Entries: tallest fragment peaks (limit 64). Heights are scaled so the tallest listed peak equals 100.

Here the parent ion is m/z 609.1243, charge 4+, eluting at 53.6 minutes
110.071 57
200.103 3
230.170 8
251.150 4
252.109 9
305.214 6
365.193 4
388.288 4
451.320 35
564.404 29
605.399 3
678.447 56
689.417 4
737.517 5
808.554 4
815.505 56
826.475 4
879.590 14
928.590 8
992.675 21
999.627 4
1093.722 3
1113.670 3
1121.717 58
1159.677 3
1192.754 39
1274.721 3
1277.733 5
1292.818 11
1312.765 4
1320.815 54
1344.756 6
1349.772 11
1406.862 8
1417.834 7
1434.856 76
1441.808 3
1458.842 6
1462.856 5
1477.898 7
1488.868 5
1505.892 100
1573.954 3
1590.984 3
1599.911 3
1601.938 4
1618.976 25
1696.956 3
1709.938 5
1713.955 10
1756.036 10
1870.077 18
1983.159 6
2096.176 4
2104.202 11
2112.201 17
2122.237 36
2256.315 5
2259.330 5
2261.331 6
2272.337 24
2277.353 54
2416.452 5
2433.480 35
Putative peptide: (tmtpro)-K(tmtpro)AALEAQNALHNIK(tmtpro)
Probability: 0.99
PTMs: a TMTpro tag on the N-terminus, a TMTpro tag on K1 and a TMTpro tag on K14 | Chemical formula: C90[13C]21H188N24[15N]6O29 | Theoretical neutral mass: 2432.4685 Da | Mass error: -0.2 ppm | Observed mass: 2432.468 Da | Order taken from the database: none
Annotated peaks: 110.071 immonium H; 200.103 int. AQ; 251.150 int. LH; 252.109 int. HN; 305.214 cleaved tag; 365.193 int. LHN; 451.320 y1; 564.404 y2; 678.447 y3; 737.517 b1; 808.554 b2; 815.505 y4; 879.590 b3; 928.590 y5; 992.675 b4; 999.627 y6; 1093.722 a5; 1113.670 y7; 1121.717 b5; 1192.754 b6; 1292.818 a7; 1312.765 y9; 1320.815 b7; 1406.862 a8; 1417.834 b8-NH3; 1434.856 b8; 1441.808 y10; 1477.898 a9; 1488.868 b9-NH3; 1505.892 b9; 1590.984 a10; 1601.938 b10-NH3; 1618.976 b10; 1696.956 y13; 1756.036 b11; 1870.077 b12; 1983.159 b13; 2433.480 precursor

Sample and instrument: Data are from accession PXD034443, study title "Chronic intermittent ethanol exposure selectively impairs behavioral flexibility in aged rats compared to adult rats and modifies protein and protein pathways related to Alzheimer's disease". The sample comes from Rattus norvegicus. Cleaved with trypsin. Instrument used: Q Exactive HF.